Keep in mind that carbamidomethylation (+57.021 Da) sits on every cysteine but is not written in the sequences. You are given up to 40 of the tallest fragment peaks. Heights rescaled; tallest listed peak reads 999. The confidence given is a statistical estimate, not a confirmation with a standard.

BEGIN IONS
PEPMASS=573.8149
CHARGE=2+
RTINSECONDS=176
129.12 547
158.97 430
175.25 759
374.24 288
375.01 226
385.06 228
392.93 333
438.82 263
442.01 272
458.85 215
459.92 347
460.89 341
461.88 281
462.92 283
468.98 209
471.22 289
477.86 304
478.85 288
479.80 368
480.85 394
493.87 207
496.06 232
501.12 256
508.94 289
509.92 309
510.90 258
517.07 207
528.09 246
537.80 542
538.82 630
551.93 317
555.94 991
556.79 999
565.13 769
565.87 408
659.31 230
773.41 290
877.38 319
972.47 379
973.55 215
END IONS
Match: LRDTSAEAKR (0.90)
Mods: none | Formula: C46H83N17O17 | Calculated mass: 1145.6153 Da | Precursor error: -0.0 ppm | Explained intensity: 22% | Protein: Galactose-proton symporter (galP, P0AEP1)
Peak identities: 565.13 is prec-18^2 | 175.25 is y1 | 972.47 is b9 | 877.38 is y8 | 773.41 is b7 | 374.24 is y3 | 385.06 is b3 | 973.55 is b9 iso1

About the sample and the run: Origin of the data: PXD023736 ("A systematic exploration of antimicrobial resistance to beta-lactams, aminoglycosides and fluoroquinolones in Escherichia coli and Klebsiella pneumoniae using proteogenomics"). The sample material stems from Escherichia coli. Sample details: material: cell pellet; medium: Mueller-Hinton II broth; time: overnight culture. Proteolysis was carried out with trypsin. Mass spectrometer: Orbitrap Fusion Lumos. Fragmentation method: HCD. Fragments were measured at unit resolution, so match them within 0.5 m/z.